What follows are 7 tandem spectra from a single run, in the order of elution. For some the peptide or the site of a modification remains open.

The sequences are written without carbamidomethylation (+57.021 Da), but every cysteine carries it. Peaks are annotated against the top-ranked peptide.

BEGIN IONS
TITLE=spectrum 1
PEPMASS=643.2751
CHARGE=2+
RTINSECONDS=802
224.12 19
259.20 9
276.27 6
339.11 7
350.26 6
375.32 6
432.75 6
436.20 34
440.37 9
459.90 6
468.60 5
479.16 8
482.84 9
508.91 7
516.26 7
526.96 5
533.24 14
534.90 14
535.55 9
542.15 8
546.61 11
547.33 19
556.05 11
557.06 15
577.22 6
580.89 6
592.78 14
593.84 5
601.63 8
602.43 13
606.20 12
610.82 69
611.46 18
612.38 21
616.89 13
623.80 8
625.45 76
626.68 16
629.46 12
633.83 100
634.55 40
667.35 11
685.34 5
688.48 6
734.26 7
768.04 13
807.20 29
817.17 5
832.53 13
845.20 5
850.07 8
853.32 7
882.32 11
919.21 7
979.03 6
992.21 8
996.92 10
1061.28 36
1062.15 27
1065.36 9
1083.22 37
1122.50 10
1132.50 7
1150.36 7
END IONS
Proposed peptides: no confident match
Observed mass: 1284.536 Da

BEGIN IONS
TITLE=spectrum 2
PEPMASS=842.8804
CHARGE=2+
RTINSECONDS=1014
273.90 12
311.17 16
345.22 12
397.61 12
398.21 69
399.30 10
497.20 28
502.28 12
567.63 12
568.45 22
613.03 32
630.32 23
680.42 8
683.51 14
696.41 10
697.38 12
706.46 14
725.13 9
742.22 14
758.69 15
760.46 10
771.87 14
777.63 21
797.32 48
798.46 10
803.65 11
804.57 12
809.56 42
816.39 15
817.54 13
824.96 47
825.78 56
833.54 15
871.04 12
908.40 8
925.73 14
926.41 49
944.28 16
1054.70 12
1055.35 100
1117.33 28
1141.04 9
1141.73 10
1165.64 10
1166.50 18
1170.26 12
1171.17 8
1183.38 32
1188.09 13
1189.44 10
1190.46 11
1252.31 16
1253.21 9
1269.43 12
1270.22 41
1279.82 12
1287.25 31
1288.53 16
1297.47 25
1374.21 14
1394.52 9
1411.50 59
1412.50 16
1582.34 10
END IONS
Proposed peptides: no reliable match
Observed mass: 1683.746 Da

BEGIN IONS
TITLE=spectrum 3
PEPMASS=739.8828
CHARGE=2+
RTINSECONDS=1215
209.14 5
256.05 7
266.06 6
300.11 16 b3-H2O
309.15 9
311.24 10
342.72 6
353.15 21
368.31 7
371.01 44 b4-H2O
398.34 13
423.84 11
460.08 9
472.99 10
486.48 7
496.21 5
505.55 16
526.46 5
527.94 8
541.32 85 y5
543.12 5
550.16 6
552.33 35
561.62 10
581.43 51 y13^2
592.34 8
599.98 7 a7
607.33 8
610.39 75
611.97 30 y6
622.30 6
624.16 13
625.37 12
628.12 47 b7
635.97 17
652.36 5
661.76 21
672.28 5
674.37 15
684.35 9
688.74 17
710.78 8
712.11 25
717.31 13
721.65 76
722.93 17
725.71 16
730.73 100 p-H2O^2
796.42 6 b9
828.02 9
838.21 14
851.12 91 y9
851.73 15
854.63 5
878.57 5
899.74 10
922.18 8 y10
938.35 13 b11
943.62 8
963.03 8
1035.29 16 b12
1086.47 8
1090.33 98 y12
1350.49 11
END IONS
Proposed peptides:
- SETAPAAPAAAPPAEK (0.90)
Precursor error: +6.6 ppm | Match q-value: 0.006 | Observed mass: 1477.751 Da

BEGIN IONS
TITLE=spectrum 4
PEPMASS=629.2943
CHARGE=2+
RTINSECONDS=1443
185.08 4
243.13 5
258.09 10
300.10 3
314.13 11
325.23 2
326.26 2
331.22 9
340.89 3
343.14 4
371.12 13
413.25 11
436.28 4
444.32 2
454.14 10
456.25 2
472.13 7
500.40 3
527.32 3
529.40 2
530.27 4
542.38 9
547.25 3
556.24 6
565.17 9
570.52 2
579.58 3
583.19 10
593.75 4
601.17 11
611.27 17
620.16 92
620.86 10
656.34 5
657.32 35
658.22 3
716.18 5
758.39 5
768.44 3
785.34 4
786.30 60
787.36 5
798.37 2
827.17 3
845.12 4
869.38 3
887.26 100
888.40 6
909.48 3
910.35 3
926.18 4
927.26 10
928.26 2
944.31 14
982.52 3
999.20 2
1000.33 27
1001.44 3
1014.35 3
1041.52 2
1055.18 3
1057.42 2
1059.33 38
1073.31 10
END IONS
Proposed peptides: no reliable match
Observed mass: 1256.574 Da

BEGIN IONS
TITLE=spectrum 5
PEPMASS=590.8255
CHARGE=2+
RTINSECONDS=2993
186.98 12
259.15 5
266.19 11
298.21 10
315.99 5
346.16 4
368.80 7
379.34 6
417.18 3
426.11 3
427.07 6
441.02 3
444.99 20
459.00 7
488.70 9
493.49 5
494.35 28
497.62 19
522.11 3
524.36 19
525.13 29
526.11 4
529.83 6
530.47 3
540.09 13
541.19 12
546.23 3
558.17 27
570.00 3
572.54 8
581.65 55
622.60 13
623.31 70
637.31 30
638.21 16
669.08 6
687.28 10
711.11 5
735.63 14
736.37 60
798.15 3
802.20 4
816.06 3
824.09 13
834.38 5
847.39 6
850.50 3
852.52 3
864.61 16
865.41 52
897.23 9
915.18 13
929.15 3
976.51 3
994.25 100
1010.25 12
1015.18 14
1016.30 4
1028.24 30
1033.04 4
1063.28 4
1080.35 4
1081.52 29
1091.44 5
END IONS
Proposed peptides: no reliable match
Observed mass: 1179.636 Da

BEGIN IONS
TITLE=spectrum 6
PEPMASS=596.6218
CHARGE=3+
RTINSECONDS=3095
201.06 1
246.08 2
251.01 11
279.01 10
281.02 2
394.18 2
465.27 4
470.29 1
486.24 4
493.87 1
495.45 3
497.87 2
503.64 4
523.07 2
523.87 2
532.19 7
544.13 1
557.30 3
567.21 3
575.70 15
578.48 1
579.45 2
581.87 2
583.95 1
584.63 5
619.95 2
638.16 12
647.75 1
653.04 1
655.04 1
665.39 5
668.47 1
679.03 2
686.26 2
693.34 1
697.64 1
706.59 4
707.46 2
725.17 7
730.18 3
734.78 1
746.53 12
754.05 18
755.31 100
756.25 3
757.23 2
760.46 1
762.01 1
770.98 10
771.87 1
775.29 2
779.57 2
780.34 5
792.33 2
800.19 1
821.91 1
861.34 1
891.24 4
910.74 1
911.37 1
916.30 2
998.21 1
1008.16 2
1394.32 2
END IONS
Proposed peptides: no confident match
Observed mass: 1786.844 Da

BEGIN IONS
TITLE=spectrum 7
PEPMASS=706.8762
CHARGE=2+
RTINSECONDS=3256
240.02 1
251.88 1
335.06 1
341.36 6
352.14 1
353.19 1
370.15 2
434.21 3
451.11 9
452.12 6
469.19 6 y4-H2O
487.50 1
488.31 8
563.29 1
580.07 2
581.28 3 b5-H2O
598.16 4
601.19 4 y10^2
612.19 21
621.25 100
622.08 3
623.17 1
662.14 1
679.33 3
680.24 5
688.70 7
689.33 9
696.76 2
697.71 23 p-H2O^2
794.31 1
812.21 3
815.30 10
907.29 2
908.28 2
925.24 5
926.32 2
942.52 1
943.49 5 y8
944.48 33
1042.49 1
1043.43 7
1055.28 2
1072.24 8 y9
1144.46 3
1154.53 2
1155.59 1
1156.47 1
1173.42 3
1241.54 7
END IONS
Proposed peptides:
- NPEEEQKAKALR (0.60)
- none of these (0.40)
Observed mass: 1411.738 Da

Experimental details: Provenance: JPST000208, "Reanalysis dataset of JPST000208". Sample: Homo sapiens. Recorded for this sample: material: cultured cells; health: colorectal cancer; mixed cell lines: SW480 (non-metastatic) and SW620 (metastatic). Digest: trypsin. The instrument was LTQ Orbitrap Velos. The fragment scans are low resolution (about ±0.5 m/z).